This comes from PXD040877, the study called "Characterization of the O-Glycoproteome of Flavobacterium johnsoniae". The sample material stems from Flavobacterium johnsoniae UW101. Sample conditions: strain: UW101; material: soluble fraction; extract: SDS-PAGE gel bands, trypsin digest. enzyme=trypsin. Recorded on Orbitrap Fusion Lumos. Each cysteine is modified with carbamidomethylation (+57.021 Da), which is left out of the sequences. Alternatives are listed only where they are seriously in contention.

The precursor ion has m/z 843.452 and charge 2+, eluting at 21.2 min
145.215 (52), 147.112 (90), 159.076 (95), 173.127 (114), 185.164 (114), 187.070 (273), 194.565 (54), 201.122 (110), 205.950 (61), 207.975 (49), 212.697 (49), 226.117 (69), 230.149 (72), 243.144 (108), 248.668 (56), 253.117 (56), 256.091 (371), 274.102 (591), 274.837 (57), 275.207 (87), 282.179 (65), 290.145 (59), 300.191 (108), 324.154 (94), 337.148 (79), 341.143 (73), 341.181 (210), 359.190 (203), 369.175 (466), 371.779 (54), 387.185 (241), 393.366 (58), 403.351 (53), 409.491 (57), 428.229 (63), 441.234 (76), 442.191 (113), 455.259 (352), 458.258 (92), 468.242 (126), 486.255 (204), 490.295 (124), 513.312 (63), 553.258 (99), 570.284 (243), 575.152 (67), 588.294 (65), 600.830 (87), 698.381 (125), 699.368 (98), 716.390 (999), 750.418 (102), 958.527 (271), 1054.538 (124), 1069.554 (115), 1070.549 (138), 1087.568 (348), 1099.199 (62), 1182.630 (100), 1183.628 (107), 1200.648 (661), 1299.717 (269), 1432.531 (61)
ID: GESLVLENKPENTKK
Probability correct: 0.99
Modifications: none
Cleavages seen: 10 of 14
Protein match: tRNA-2-methylthio-N(6)-dimethylallyladenosine synthase (miaB, A5FIU2)
Location: 11-25
Taxon: Flavobacterium johnsoniae
Assigned peaks:
m/z 147.112: y1
m/z 159.076: a2
m/z 173.127: SL-CO internal
m/z 187.070: b2
m/z 201.122: SL internal
m/z 230.149: TK internal
m/z 243.144: NK internal
m/z 256.091: b3-H2O
m/z 274.102: b3
m/z 275.207: y2
m/z 282.179: SLV-H2O internal
m/z 300.191: SLV internal
m/z 341.143: PEN internal
m/z 359.190: a4
m/z 369.175: b4-H2O
m/z 387.185: b4
m/z 442.191: PENT internal
m/z 458.258: a5
m/z 468.242: b5-H2O
m/z 486.255: b5
m/z 490.295: y4
m/z 570.284: PENTK internal
m/z 600.830: y10^2
m/z 698.381: y6-H2O
m/z 699.368: y6-NH3
m/z 716.390: y6
m/z 750.418: y13^2
m/z 958.527: y8
m/z 1069.554: y9-H2O
m/z 1070.549: y9-NH3
m/z 1087.568: y9
m/z 1183.628: y10-NH3
m/z 1200.648: y10
m/z 1299.717: y11